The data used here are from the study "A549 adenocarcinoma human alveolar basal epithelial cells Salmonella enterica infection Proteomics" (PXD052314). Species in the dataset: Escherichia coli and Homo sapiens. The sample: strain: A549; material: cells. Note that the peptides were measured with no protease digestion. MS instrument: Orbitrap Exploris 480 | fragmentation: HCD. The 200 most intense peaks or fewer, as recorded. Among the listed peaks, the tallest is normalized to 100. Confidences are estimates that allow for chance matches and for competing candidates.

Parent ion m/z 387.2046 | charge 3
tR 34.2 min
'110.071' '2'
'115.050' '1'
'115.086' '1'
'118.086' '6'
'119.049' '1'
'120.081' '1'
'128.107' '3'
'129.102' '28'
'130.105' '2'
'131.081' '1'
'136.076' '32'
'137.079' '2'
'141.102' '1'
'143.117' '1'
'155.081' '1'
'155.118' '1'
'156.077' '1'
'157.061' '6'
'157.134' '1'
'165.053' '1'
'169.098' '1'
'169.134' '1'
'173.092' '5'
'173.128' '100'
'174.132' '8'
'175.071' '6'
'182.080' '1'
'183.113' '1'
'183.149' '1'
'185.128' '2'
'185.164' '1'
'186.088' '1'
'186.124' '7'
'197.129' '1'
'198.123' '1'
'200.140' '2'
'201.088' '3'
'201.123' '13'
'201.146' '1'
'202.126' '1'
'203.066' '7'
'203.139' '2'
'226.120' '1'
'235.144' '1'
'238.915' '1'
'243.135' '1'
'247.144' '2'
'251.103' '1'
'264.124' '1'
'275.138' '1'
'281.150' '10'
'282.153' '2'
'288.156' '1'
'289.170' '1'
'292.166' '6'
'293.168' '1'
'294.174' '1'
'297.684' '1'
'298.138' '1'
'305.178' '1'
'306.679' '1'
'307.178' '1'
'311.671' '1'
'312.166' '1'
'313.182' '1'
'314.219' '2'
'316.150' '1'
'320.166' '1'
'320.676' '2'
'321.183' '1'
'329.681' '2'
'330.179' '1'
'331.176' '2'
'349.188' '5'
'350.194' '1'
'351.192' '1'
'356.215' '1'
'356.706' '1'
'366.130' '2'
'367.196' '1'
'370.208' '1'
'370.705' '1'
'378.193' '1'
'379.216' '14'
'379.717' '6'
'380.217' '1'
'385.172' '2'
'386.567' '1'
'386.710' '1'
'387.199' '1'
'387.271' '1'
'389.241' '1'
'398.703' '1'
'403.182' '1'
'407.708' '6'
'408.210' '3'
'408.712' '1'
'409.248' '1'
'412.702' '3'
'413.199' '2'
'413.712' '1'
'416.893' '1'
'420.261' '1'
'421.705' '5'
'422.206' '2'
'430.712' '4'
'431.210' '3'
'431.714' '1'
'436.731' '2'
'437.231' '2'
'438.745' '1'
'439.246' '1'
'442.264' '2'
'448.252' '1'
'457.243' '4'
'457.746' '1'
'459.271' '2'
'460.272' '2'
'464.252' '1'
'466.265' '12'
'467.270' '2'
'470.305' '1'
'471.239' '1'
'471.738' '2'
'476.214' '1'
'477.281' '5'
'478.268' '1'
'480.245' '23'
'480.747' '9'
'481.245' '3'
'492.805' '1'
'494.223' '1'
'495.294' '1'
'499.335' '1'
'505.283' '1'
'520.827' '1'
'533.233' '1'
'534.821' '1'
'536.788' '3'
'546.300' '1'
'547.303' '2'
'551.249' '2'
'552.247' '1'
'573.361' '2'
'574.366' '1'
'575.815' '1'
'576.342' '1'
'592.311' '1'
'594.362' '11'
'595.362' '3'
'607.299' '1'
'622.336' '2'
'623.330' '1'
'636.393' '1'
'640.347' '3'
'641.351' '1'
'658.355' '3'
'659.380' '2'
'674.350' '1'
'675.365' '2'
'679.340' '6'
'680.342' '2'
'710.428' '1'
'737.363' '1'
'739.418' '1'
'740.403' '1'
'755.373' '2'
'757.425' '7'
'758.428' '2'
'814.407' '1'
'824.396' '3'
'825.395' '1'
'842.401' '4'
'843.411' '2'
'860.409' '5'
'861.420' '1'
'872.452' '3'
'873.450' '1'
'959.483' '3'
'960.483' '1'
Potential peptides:
- SLSDYKGKYV 0.99
Chemical formula: C53H82N12O17
Monoisotopic mass: 1158.5921 Da
Precursor mass error: -0.1 ppm
Share of listed intensity explained: 61%
Bond coverage: 9 of 9
Protein: Peroxiredoxin-1 (PRDX1, Q06830)
Residues: 30-39
Observed mass: 1158.592 Da
Order not shown by the fragments: none
Fragment matches: y1 118.09; y2 281.15; y3 409.25; y4 466.27; y5 594.36; y5 2+ 297.68; y6 757.43; y6 2+ 379.22; y7 872.45; y7 2+ 436.73; y8 959.48; y8 2+ 480.25; y9 2+ 536.79; b2 201.12; b3 288.16; b4 403.18; y4-H2O 448.25; y5-NH3 2+ 289.17; y6-NH3 740.40; y6-NH3 2+ 370.71; y8-H2O 2+ 471.24; b2-H2O 183.11; b4-H2O 385.17; a2 173.13; internal-SD-CO 175.07; internal-KG 186.12; internal-SD 203.07; internal-YK 292.17; internal-LSD-H2O 298.14; internal-KGK 314.22; internal-LSD 316.15; internal-YKG 349.19; internal-SDY 366.13; internal-YKGK 477.28; internal-SDYK 494.22; imm(Y) 136.08; imm(Y) isotope 137.08; a2 isotope 174.13; b2 isotope 202.13; y2 isotope 282.15; internal-YK isotope 293.17; internal-YKG isotope 350.19; y6 2+ isotope 379.72; y6 2+ 2nd isotope 380.22; y7 2+ isotope 437.23; y4 isotope 467.27; y8-H2O 2+ isotope 471.74; y8 2+ isotope 480.75; y8 2+ 2nd isotope 481.25; y5 isotope 595.36; y6 isotope 758.43; y7 isotope 873.45; y8 isotope 960.48